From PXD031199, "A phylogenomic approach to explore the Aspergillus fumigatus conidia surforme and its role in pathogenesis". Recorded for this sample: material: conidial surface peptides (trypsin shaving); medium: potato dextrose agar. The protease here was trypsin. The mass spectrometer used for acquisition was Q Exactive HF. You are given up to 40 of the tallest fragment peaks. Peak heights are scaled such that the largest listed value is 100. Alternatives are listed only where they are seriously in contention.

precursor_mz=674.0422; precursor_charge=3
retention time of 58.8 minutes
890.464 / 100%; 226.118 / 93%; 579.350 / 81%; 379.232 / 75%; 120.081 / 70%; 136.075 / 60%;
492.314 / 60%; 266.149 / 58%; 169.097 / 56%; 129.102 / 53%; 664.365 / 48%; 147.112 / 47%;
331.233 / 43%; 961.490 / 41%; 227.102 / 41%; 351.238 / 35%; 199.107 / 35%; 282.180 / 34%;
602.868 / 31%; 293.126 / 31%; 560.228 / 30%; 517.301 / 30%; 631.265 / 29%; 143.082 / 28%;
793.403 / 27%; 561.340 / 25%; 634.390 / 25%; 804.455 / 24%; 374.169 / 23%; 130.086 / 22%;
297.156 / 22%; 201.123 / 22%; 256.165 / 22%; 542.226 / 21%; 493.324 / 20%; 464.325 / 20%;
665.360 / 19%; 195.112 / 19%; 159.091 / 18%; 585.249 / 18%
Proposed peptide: AALPPAILSPQAPEFADALK - 0.99
Theoretical neutral mass: 2019.1041 Da; Precursor mass error: +0.3 ppm; Matched intensity: 59%; Bond coverage: 10 of 19; Source protein: Laccase abr2 (abr2, E9RBR0); Cleavage: one end was not made by the enzyme; Order taken from the database: P4-I7, L8-Q11, A16-D17, A18-L19
Labelled peaks: 147.112 = y1, 331.233 = y3, 517.301 = y5, 664.365 = y6, 793.403 = y7, 890.464 = y8, 961.490 = y9, 143.082 = b2, 256.165 = b3, 634.390 = b7, 129.102 = y1-H2O, 130.086 = y1-NH3, 266.149 = internal PPA, 282.180 = internal ALP, 297.156 = internal PQA, 374.169 = internal PEF, 379.232 = internal ALPP, 492.314 = internal PPAIL, 579.350 = internal PPAILS, 120.081 = imm(F)